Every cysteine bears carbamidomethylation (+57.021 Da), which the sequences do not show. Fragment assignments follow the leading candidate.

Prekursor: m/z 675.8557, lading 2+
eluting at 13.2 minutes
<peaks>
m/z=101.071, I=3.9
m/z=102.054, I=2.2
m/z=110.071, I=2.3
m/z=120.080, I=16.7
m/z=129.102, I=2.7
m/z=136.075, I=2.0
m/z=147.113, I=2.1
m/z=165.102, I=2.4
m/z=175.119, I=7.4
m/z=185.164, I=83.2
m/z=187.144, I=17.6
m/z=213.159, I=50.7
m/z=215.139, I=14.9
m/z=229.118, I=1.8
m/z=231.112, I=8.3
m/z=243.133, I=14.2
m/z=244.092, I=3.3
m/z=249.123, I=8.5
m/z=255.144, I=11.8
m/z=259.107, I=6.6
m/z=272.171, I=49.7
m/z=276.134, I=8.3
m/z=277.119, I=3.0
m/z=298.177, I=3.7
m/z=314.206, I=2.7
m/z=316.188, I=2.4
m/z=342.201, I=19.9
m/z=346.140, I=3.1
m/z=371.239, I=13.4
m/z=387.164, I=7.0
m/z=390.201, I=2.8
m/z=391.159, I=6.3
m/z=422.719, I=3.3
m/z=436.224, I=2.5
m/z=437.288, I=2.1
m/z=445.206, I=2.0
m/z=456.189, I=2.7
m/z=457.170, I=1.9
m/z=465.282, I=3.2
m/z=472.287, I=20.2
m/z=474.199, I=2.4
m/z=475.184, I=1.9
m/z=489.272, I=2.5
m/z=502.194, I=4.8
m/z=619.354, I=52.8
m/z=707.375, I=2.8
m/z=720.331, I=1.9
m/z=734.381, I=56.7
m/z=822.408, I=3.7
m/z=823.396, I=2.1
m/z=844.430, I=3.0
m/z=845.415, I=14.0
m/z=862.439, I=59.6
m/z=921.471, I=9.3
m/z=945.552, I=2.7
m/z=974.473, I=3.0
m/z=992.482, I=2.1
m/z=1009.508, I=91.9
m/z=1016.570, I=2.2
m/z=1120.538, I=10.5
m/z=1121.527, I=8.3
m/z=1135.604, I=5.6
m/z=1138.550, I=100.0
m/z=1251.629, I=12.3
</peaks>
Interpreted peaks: {"y1 +R": 175.119, "y2 +P": 272.171, "y3 +V": 371.239, "y4 +T": 472.287, "y5 +F": 619.354, "y6 +D": 734.381, "y7 +Q": 862.439, "y8 +F": 1009.508, "y9 +E": 1138.550, "y10 +L": 1251.629, "b2 +VL": 213.159, "b3 +E": 342.201, "b4 +F": 489.272, "y2-NH3": 255.144, "y7-H2O": 844.430, "y7-NH3": 845.415, "y7-H2O 2+": 422.719, "y8-NH3": 992.482, "y9-H2O": 1120.538, "y9-NH3": 1121.527, "a2": 185.164, "a3": 314.206, "internal-LE-CO": 215.139, "internal-FT-H2O": 231.112, "internal-LE": 243.133, "internal-QD": 244.092, "internal-FT": 249.123, "internal-EF-H2O": 259.107, "internal-FQ": 276.134, "internal-EF": 277.119, "internal-TVP": 298.177, "internal-LEF": 390.201, "internal-FQD": 391.159, "Imm-Q": 101.071, "Imm-E": 102.054, "Imm-F": 120.080}
Leading candidate: VLEFQDFTVPR (prob. 99%)
Mods: none | Monoisotopic mass: 1349.6980 Da | Precursor mass error: -0.8 ppm | Explained intensity: 89% | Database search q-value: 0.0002 | Neutral mass: 1349.697 Da

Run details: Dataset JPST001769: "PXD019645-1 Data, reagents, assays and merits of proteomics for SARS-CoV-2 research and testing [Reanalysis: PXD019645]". Digestion protease: trypsin. Mass spectrometer used: Orbitrap Fusion Lumos.